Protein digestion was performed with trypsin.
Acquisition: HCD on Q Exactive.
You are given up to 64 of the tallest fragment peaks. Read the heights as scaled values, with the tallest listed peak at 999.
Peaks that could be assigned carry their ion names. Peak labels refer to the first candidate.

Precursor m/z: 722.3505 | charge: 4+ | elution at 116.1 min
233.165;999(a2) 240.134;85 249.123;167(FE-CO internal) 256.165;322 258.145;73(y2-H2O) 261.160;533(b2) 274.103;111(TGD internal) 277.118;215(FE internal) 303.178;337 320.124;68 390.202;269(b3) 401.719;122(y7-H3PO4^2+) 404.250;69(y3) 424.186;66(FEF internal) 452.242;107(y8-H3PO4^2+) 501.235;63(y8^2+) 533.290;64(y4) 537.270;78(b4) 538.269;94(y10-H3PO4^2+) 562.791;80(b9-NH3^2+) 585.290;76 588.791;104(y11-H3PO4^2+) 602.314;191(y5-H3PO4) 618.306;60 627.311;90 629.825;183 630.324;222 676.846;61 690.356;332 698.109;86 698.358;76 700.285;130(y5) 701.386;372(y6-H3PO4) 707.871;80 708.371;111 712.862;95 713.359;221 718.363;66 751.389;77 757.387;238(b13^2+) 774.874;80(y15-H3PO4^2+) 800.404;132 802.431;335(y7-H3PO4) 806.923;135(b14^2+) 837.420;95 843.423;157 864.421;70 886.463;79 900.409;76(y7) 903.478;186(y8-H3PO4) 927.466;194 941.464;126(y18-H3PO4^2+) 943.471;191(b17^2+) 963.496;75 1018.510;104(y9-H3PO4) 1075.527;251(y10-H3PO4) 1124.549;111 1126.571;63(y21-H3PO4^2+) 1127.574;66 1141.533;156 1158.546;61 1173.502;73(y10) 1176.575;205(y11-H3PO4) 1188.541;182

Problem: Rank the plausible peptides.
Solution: LFEFLEKPHVTGDVTGDTTVS(ph)EKEK
Estimated confidence: 0.99

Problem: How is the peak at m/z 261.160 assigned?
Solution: m/z 261.160 represents b2, namely the first 2 residues (LF), charge 1+.